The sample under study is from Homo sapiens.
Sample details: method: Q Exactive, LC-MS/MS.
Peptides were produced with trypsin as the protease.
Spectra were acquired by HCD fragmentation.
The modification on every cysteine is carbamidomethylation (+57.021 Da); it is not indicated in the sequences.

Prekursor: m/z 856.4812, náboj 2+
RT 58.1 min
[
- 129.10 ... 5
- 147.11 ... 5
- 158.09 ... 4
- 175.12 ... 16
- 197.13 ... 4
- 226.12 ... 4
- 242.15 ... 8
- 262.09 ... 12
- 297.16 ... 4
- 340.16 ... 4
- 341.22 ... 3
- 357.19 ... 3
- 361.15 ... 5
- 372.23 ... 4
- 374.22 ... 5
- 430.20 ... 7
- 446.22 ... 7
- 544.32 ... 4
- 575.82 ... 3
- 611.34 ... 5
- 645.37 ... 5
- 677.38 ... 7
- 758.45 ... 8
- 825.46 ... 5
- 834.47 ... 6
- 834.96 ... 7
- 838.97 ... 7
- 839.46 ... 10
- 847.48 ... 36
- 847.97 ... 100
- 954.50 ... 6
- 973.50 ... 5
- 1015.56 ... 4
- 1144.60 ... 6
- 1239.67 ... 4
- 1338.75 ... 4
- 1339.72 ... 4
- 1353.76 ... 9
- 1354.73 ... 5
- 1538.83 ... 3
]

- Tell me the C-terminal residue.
  Arginine (R)

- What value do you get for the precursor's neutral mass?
  1710.948 Da, where the mass equals 2 times (m/z − 1.00728).

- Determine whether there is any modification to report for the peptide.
  None to report.

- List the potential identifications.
  1) QLVAREQEITAVQAR: 0.99

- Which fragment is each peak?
  175.12: y1
374.22: y3
544.32: y5
645.37: y6
758.45: y7
1015.56: y9
1144.60: y10
242.15: b2
341.22: b3
825.46: b7
954.50: b8
1239.67: b11
1338.75: b12
158.09: y1-NH3
357.19: y3-NH3
575.82: b10-H2O++
611.34: b11-H2O++
847.48: prec-H2O++
847.97: prec-NH3++

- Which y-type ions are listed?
  y1, y3, y5, y6, y7, y9 and y10.

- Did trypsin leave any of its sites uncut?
  1 skipped, after R5.

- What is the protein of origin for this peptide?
  Ribosome-binding protein 1 (RRBP1, Q9P2E9), residues 747 to 761.

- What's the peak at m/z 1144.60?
  At m/z 1144.60: y10, corresponding to the last 10 residues (EQEITAVQAR), charge 1+.